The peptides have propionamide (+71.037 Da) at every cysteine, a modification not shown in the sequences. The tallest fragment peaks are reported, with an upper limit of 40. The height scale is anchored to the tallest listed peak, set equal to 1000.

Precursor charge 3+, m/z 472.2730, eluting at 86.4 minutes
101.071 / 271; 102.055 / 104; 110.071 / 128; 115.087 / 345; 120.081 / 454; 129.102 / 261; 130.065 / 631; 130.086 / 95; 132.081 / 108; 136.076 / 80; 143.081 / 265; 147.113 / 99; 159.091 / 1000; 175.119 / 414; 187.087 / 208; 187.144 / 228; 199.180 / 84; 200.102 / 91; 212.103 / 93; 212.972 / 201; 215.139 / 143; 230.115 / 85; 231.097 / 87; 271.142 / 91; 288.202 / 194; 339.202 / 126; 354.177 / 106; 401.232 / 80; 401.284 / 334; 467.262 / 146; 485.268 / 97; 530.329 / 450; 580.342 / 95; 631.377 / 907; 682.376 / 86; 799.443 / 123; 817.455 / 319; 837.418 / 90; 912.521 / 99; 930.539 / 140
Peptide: AAQTLLWTELIR
Posterior probability: 0.99
Monoisotopic mass: 1413.7980 Da
Backbone bonds with an ion: 9 of 11
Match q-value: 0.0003
Protein: NADH dehydrogenase [ubiquinone] iron-sulfur protein 8, mitochondrial (NDUFS8, P42028)
Protein positions: 57-68
Species: Bos taurus
Observed mass: 1413.797 Da
Order not shown by the fragments: T4-L5
Assigned peaks:
159.09  W immonium
631.38  y5
530.33  y4
175.12  y1
115.09  a2
401.28  y3
817.46  y6
101.07  Q immonium
143.08  b2
187.14  internal TL-CO
288.20  y2
467.26  b5-H2O
215.14  internal TL
930.54  y7
799.44  y6-H2O
354.18  b4-H2O
102.06  E immonium
912.52  y7-H2O
485.27  b5
580.34  b6-H2O
212.10  internal QT-H2O
271.14  b3
200.10  internal AQ
231.10  internal TE
230.12  internal QT

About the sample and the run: In terms of species, the sample is from Bos taurus. Sample conditions: strain: German Holstein; material: kidney cortex and medulla; medium: total mixed ration, 15% crude protein. Enzyme: trypsin. Measurements were performed with Q Exactive HF as the instrument.